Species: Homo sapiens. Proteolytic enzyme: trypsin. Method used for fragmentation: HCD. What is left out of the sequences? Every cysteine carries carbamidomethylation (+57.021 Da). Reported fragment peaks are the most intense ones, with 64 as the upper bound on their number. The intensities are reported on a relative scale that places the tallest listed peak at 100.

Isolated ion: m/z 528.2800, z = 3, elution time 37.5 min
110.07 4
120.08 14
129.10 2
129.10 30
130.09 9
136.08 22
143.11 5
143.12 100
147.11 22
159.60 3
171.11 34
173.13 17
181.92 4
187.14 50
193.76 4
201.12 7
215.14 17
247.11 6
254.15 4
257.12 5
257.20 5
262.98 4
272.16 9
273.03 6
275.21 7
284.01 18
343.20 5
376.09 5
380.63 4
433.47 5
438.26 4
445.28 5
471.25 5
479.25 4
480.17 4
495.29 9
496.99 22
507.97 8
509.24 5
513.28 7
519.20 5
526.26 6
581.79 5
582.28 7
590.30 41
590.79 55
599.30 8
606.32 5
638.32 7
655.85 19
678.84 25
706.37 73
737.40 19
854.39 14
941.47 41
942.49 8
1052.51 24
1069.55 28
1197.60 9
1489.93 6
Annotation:
147.11: y1 +K
275.21: y2 +K
438.26: y3 +Y
495.29: y4 +G
737.40: y6 +NQ
941.47: y8 +GF
471.25: y8(2+)
1069.55: y9 +Q
1197.60: y10 +Q
599.30: y10(2+)
655.85: y11(2+) +L
706.37: y12(2+) +T
171.11: b2 +AV
272.16: b3 +T
129.10: y1-H2O
130.09: y1-NH3
257.20: y2-H2O
606.32: y5-NH3
1052.51: y9-NH3
590.79: y10-NH3(2+)
254.15: b3-H2O
143.12: a2
173.13: internal-VT-CO
187.14: internal-TL-CO
201.12: internal-VT
215.14: internal-TL
257.12: internal-QQ
343.20: internal-TLQ
120.08: Imm-F
136.08: Imm-Y
Shortlist:
  AVTLQQGFNQGYKK at M+1 - 90%
Mods: none; Molecular formula: C71H112N20O21; Theoretical neutral mass: 1580.8311 Da; Explained intensity: 72%; Protein match: Protein YAE1 homolog (YAE1, Q9NRH1); Species: Homo sapiens; Measured neutral mass: 1581.818 Da (M+1 peak); Order taken from the database: A1-V2, G7-F8, N9-Q10